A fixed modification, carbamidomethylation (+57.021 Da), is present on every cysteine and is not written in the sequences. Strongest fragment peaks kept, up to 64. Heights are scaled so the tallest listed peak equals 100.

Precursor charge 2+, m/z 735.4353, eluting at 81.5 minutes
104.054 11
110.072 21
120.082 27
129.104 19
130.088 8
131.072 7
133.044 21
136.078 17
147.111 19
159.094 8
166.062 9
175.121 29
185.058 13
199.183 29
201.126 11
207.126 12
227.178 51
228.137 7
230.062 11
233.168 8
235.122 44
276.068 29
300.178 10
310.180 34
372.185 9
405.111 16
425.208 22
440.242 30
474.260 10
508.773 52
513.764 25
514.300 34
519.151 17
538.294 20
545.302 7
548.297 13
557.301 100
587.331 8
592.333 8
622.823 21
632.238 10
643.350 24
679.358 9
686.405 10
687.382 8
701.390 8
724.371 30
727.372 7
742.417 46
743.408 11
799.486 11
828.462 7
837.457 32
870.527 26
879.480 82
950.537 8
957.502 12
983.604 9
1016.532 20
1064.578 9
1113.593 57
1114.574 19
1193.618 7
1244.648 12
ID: LTGNTIALVLGGGGAR (moderate, 80%)
Marked peaks:
175.121 y1
587.331 y7
686.405 y8
799.486 y9
870.527 y10
983.604 y11

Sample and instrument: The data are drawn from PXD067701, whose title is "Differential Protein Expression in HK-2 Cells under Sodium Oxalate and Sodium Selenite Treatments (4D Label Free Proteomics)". The biological source of the sample is Homo sapiens. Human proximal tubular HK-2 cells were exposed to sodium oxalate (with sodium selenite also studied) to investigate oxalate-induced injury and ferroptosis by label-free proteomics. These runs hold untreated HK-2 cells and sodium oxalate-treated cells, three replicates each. Sample details: strain: HK-2; material: cells; treatment: sodium oxalate. The digest was prepared with trypsin. MS/MS on Q Exactive, fragmentation by HCD.